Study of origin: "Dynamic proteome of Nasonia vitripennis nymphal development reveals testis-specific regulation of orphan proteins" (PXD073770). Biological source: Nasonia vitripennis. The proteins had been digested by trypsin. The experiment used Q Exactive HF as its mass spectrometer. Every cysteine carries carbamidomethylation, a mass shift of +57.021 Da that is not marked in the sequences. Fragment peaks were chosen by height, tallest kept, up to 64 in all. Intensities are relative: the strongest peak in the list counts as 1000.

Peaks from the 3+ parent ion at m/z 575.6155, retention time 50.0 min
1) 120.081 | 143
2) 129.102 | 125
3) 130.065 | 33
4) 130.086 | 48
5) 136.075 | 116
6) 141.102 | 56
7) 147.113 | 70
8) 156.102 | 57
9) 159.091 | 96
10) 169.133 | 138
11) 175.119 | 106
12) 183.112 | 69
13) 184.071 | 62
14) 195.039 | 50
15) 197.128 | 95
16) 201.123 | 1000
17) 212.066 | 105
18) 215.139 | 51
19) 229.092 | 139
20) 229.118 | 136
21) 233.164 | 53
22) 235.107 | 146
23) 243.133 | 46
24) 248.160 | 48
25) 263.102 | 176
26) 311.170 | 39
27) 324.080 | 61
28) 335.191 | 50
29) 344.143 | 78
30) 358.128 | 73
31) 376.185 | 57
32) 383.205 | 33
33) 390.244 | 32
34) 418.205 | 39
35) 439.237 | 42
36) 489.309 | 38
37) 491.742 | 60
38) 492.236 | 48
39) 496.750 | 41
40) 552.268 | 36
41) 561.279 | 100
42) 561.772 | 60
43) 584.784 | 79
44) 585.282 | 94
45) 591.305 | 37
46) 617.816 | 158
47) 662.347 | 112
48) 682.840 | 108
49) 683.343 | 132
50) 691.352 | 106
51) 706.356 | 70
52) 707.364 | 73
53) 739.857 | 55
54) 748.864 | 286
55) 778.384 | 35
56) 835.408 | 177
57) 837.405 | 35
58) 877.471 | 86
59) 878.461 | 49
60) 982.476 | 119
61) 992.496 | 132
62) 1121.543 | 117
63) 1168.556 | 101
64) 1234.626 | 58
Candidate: DIDFLEDSKAQQSTK
Estimated confidence: 99%
Not ruled out: -
Calculated mass: 1723.8265 Da | Precursor error: -1.0 ppm | Share of listed intensity explained: 60% | Bonds covered: 11 of 14 | Neutral mass: 1723.825 Da
What each peak is: 120.081 imm. F; 129.102 y1-H2O; 130.086 y1-NH3; 147.113 y1; 201.123 a2; 215.139 int(LE-CO); 229.118 b2; 235.107 int(DF-CO); 243.133 int(LE); 248.160 y2; 263.102 int(DF); 335.191 y3; 344.143 b3; 376.185 int(IDF); 439.237 y8 2+; 496.750 y9 2+; 552.268 y10-H2O 2+; 561.279 y10 2+; 591.305 y5; 617.816 y11 2+; 662.347 y6; 682.840 y12-NH3 2+; 683.343 y12-NH3 2+ isotope; 691.352 y12 2+; 739.857 y13-H2O 2+; 748.864 y13 2+; 877.471 y8; 992.496 y9; 1121.543 y10; 1234.626 y11
Probable co-eluting peptide: NNEPVWFGCEVSKR, charge 3, m/z 574.61; its peaks: 175.119 y1; 229.092 b2; 390.244 y3; 778.384 y6; 835.408 y7; 982.476 y8; 1168.556 y9